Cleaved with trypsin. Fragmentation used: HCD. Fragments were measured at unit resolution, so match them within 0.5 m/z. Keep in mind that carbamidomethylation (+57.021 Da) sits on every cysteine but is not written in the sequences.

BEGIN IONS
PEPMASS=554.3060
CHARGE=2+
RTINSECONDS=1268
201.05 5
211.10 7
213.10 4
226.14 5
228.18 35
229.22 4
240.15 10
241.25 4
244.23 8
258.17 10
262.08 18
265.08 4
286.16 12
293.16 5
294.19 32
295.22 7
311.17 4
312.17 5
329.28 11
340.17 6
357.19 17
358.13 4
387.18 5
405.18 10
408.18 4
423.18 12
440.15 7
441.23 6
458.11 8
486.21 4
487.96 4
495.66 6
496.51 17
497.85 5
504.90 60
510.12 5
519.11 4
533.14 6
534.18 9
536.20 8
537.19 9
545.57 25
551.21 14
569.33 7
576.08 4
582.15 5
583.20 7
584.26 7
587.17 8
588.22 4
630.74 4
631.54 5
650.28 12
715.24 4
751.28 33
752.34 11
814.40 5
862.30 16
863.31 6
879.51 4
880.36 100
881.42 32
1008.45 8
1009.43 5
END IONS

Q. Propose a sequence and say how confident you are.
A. VKETVQEFK [high]

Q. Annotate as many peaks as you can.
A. 294.19: y2, 423.18: y3, 551.21: y4, 650.28: y5, 751.28: y6, 880.36: y7, 1008.45: y8, 504.90: y8 2+, 228.18: b2, 357.19: b3, 458.11: b4, 814.40: b7, 405.18: y3-H2O, 533.14: y4-H2O, 534.18: y4-NH3, 862.30: y7-H2O, 211.10: b2-NH3, 340.17: b3-NH3, 440.15: b4-H2O, 329.28: a3, 545.57: precursor-H2O 2+, 358.13: b3 13C, 752.34: y6 13C, 881.42: y7 13C, 1009.43: y8 13C